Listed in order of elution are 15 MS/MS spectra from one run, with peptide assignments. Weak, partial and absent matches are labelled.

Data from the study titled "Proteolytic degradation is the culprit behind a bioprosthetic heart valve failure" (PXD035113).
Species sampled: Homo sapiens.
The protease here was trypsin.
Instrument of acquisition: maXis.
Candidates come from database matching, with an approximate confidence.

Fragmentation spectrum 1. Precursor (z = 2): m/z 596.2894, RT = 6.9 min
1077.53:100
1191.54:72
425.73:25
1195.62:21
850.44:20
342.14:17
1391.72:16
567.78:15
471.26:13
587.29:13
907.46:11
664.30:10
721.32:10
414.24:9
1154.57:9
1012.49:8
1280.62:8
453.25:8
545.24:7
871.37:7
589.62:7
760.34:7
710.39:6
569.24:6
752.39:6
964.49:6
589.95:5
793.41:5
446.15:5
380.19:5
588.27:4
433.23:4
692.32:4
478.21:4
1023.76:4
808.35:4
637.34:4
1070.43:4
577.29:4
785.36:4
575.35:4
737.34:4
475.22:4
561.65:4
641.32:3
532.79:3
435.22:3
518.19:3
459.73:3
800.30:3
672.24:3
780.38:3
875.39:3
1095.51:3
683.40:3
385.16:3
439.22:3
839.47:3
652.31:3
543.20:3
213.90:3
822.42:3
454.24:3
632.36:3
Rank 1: GGP[+15.9949]GGPGPQGPP[+15.9949]GK
Confidence: 0.70
Competing matches: none found
Neutral mass: 1190.564 Da
What each peak is:
414.24  y4
471.26  y5
850.44  y9
425.73  y9 2+
907.46  y10
454.24  y10 2+
964.49  y11
1077.53  y12
567.78  y13 2+
342.14  b5
721.32  b9
875.39  b11
478.21  b7-H2O
760.34  b10-H2O
587.29  prec-H2O 2+
380.19  internal-PGPQ

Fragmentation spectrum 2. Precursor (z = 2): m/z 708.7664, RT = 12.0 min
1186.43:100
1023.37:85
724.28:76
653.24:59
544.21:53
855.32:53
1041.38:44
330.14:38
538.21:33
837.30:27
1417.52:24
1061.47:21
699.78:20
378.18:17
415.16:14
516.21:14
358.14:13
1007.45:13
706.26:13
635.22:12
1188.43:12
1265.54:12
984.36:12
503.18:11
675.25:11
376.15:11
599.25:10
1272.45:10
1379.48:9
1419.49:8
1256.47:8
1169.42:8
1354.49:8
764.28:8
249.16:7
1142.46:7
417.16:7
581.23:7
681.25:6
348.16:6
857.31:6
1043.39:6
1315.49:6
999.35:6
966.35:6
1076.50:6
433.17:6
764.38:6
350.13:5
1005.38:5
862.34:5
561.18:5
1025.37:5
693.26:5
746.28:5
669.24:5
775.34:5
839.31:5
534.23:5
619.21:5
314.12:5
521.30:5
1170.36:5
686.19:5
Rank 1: not identified
Neutral mass: 1415.518 Da

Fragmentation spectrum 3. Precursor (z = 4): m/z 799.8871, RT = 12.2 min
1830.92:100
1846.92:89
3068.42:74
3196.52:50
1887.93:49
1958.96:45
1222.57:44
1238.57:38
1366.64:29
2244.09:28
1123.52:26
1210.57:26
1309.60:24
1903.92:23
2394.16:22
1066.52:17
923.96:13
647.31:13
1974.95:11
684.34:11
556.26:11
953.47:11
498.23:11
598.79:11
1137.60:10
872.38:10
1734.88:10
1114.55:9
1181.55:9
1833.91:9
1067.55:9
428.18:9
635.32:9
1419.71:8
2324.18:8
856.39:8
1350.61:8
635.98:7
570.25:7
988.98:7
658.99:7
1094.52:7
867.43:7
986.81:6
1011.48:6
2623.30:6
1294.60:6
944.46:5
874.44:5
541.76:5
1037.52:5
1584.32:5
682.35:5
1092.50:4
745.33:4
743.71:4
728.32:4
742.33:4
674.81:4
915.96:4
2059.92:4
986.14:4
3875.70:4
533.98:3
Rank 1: GAP[+15.9949]GEKGEGGPP[+15.9949]GVAGP[+15.9949]P[+15.9949]GGSGPAGPP[+15.9949]GPQGVKGER
Confidence: 0.20
Competing matches: GAP[+15.9949]GEKGEGGP[+15.9949]P[+15.9949]GVAGPP[+15.9949]GGSGPAGPP[+15.9949]GPQGVKGER (prob. 0.10)
The fragments leave the site open.
Neutral mass: 3195.519 Da
What each peak is (first sequence):
1137.60  y11
1419.71  y15
867.43  y19 2+
1846.92  y20
923.96  y20 2+
1903.92  y21
635.32  y21 3+
1974.95  y22
658.99  y22 3+
1037.52  y23 2+
2244.09  y25
3068.42  y34
428.18  b5
556.26  b6
742.33  b8
856.39  b10
1123.52  b13
1222.57  b14
647.31  b15 2+
1350.61  b16
2059.92  b25
2623.30  y30-H2O
3196.52  prec

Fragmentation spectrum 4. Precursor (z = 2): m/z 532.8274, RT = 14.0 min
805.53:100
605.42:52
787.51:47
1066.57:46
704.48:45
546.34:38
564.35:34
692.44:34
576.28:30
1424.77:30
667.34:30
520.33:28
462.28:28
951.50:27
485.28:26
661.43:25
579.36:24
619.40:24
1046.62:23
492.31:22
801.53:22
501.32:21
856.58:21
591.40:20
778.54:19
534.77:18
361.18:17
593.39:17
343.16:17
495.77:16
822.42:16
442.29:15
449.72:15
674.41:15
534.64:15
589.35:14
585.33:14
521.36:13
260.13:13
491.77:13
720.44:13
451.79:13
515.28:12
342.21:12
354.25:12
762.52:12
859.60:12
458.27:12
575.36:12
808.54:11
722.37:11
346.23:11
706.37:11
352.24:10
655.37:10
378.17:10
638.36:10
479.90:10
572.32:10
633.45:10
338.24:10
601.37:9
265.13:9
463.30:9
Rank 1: LKHLIVTPSG
Confidence: 0.60
Competing matches: none found
Neutral mass: 1063.640 Da
What each peak is:
260.13  y3
361.18  y4
605.42  b5
704.48  b6
805.53  b7
451.79  b8 2+
343.16  y4-H2O
787.51  b7-H2O
463.30  internal-HLIV

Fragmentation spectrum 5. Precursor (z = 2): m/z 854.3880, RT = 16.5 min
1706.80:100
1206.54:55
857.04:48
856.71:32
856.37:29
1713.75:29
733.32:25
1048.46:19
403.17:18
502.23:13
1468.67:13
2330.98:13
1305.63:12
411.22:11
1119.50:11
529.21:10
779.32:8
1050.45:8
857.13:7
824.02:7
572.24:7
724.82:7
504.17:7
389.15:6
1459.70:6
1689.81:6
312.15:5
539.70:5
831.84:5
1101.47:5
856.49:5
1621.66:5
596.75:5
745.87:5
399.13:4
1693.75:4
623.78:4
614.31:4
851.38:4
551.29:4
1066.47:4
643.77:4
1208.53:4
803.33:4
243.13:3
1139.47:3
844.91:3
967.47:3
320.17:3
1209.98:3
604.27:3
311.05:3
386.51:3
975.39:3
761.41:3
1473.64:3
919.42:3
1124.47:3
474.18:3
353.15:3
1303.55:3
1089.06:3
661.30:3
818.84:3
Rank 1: IEC[+57.0215]VSAET[-18.0106]TEDC[+57.0215]IAK
Confidence: 0.10
Competing matches: IEC[+57.0215]VSAETT[-18.0106]EDC[+57.0215]IAK (prob. 0.10); IEC[+57.0215]VSAETTE[-18.0106]DC[+57.0215]IAK (prob. 0.05); IEC[+57.0215]VSAETTED[-18.0106]C[+57.0215]IAK (prob. 0.05)
The fragments leave the site open.
Neutral mass: 1706.761 Da
What each peak is (first sequence):
919.42  y8
1048.46  y9
1119.50  y10
1206.54  y11
733.32  y13 2+
243.13  b2
403.17  b3
502.23  b4
389.15  internal-EC[+57.0215]V

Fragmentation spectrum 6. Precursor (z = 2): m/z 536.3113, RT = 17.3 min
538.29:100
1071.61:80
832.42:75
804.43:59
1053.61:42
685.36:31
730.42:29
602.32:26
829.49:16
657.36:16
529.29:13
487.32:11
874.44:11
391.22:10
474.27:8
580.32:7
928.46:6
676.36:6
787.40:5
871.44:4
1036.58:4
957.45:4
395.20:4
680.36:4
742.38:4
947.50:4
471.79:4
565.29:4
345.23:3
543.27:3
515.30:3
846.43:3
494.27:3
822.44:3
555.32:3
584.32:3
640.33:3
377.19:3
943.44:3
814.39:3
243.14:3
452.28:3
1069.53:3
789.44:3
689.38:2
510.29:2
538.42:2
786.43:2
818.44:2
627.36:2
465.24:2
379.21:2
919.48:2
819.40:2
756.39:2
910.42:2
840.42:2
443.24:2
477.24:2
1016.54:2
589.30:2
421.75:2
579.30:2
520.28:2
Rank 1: ELVKQEGLR
Confidence: 0.90
Competing matches: none found
Modifications: none
Source protein: Phospholipid transfer protein (PLTP, P55058)
Neutral mass: 1070.608 Da
Peptide ends: one end was not made by the enzyme
What each peak is:
345.23  y3
474.27  y4
602.32  y5
730.42  y6
829.49  y7
471.79  y8 2+
584.32  y5-H2O
452.28  b4-H2O
1071.61  prec

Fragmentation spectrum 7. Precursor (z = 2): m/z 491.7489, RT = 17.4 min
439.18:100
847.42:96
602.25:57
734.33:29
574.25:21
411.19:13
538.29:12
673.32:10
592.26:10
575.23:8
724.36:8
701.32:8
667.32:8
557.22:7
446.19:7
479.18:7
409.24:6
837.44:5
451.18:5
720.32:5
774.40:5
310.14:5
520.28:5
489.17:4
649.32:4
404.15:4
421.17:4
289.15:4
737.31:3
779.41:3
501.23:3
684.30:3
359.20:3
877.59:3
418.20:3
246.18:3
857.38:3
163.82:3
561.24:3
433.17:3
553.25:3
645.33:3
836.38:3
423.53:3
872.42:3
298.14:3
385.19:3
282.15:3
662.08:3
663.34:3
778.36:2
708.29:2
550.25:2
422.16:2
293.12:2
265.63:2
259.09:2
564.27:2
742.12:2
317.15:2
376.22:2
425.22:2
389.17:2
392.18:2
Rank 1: no confident match
Neutral mass: 981.483 Da

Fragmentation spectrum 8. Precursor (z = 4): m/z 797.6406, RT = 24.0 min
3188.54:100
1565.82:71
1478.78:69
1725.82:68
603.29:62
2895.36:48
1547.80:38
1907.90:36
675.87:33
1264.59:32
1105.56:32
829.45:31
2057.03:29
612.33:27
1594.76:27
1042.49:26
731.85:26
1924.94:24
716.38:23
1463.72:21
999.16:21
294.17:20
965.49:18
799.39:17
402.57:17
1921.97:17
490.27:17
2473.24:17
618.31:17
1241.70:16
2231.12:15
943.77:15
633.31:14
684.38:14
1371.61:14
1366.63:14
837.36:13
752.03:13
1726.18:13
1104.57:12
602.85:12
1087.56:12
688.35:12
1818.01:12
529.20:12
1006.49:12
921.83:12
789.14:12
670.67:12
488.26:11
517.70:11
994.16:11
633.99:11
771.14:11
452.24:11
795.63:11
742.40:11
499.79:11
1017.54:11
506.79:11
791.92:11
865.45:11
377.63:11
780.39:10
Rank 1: GHVLFRPTVSQQQSC[+57.0215]PTC[+57.0215]STSLLN[+0.9840]GHFK
Confidence: 0.90
Competing matches: none found
Modifications: carbamidomethylation on C15, carbamidomethylation on C18 and deamidation on N24
Source protein: Inter-alpha-trypsin inhibitor heavy chain H1 (ITIH1, P19827)
Neutral mass: 3186.533 Da
What each peak is:
488.26  y4
603.29  y5
716.38  y6
829.45  y7
1017.54  y9
1104.57  y10
1264.59  y11
731.85  y13 2+
965.49  y25 3+
675.87  b12 2+
1478.78  b13
1565.82  b14
1725.82  b15
1042.49  b18 2+
1087.56  y10-NH3
1547.80  b14-H2O

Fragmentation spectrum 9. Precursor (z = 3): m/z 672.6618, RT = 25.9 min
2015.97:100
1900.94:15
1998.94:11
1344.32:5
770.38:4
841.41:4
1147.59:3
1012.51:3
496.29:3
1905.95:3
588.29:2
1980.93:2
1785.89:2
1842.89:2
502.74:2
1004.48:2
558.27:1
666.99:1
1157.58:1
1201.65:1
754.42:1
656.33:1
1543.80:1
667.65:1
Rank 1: DGTRKPVEEYANC[+57.0215]HLAR
Confidence: 0.90
Competing matches: none found
Modifications: carbamidomethylation on C13
Source protein: Serotransferrin (TF, P02787)
Neutral mass: 2014.964 Da
Peptide ends: one end was not made by the enzyme
What each peak is:
496.29  y4
656.33  y5
770.38  y6
841.41  y7
1004.48  y8
502.74  y8 2+
1900.94  y16
754.42  b7
1012.51  b9
588.29  b10 2+
666.99  prec-NH3 3+
2015.97  prec

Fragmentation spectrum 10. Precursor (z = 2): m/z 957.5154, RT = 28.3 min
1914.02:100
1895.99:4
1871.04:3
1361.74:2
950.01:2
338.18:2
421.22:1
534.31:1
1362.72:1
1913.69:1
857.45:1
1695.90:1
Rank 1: SLHTLFGDKLC[+57.0215]T[-18.0106]VATLR
Confidence: 0.10
Competing matches: SLHTLFGDKLC[+57.0215]TVAT[-18.0106]LR (prob. 0.10); SLHTLFGD[-18.0106]KLC[+57.0215]TVATLR (prob. 0.05); SLHT[-18.0106]LFGDKLC[+57.0215]TVATLR (prob. 0.05)
The fragments leave the site open.
Neutral mass: 1913.016 Da
What each peak is (first sequence):
1362.72  y12
857.45  y15 2+
338.18  b3
1695.90  y15-H2O
421.22  b4-H2O
534.31  b5-H2O
1914.02  prec

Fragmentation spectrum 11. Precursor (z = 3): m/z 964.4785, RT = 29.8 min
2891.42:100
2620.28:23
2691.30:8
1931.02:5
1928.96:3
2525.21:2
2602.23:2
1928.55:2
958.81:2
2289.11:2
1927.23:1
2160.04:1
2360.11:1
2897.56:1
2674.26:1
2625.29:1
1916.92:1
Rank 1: SLAPYAQDTQEKLN[+0.9840]HQLEGLTFQMK
Confidence: 0.20
Competing matches: SLAPYAQ[+0.9840]DTQEKLNHQLEGLTFQMK (prob. 0.10); SLAPYAQDTQEKLNHQ[+0.9840]LEGLTFQMK (prob. 0.10); SLAPYAQDTQ[+0.9840]EKLNHQLEGLTFQMK (prob. 0.05)
The fragments leave the site open.
Neutral mass: 2890.414 Da
What each peak is (first sequence):
2289.11  y19
2360.11  y20
2620.28  y22
2691.30  y23
2602.23  y22-H2O
2674.26  y23-NH3
958.81  prec-NH3 3+
2891.42  prec

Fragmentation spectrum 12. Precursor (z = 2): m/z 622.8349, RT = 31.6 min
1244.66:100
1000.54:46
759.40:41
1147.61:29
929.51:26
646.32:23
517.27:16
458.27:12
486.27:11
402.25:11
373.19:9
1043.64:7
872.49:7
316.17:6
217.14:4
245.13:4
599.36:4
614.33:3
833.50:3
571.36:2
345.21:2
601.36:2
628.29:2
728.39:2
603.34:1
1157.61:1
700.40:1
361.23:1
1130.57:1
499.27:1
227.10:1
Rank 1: LVC[+57.0215]LLPSSQ[+0.9840]AR
Confidence: 0.40
Competing matches: none found
Neutral mass: 1243.655 Da
What each peak is:
646.32  y6
759.40  y7
872.49  y8
373.19  b3
486.27  b4
599.36  b5
571.36  a5
614.33  prec-NH3 2+
1244.66  prec

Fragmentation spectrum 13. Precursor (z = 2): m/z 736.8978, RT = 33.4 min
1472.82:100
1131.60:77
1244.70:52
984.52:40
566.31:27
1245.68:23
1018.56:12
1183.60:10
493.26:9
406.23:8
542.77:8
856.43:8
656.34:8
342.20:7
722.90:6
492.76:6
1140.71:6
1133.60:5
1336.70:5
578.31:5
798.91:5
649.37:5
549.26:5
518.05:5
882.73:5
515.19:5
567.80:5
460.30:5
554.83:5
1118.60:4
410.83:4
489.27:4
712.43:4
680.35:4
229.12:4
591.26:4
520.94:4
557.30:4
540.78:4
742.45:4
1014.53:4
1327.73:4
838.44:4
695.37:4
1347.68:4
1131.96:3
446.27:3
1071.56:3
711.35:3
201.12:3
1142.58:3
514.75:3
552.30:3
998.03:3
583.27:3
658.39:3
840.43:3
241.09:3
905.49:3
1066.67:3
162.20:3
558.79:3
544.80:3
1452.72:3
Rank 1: unidentified
Neutral mass: 1471.781 Da

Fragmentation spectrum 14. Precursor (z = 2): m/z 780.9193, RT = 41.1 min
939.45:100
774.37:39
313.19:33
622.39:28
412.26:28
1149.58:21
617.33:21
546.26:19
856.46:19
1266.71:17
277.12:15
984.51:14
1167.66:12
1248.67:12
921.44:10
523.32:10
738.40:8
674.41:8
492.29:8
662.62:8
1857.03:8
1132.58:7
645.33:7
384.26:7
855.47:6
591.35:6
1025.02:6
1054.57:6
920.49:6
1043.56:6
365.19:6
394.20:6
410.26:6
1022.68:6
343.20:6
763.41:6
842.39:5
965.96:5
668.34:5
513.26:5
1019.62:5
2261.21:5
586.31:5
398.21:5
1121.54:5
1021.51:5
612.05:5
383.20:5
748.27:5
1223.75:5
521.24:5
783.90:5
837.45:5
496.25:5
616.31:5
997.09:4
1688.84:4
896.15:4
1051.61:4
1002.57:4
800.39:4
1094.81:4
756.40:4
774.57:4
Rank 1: AQLVPLPPSTYVEF
Confidence: 0.90
Competing matches: none found
Modifications: none
Source protein: Alpha-2-HS-glycoprotein (AHSG, P02765)
Neutral mass: 1559.824 Da
Peptide ends: one end was not made by the enzyme
What each peak is:
394.20  y3
842.39  y7
939.45  y8
1149.58  y10
1248.67  y11
313.19  b3
412.26  b4
622.39  b6
1167.66  b11
1266.71  b12
277.12  y2-H2O
921.44  y8-H2O
384.26  a4
546.26  internal-PPSTY
645.33  internal-PPSTYV

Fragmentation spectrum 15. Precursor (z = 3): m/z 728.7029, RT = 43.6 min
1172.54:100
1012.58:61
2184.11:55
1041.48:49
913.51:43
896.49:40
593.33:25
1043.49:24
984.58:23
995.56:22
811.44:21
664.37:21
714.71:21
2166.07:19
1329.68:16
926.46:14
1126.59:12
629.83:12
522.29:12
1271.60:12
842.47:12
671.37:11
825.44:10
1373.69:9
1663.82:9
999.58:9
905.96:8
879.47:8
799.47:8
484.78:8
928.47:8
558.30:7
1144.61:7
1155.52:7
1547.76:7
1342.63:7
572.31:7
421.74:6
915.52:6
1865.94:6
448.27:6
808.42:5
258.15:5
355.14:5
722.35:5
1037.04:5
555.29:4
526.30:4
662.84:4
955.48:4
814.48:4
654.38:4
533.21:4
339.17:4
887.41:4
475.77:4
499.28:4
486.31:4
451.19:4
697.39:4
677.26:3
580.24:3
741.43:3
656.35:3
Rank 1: ATKEQLK[+43.0058]AVMDDFAAFVEK
Confidence: 0.90
Competing matches: none found
Modifications: carbamylation on K7
Source protein: Albumin (ALB, P02768)
Neutral mass: 2183.087 Da
What each peak is:
522.29  y4
593.33  y5
664.37  y6
811.44  y7
926.46  y8
1041.48  y9
1172.54  y10
1271.60  y11
1342.63  y12
671.37  b6
842.47  b7
421.74  b7 2+
913.51  b8
1012.58  b9
572.31  b10 2+
629.83  b11 2+
1373.69  b12
1155.52  y10-NH3
1865.94  y16-H2O
825.44  b7-NH3
896.49  b8-NH3
995.56  b9-NH3
1126.59  b10-NH3
814.48  a7
984.58  a9
2184.11  prec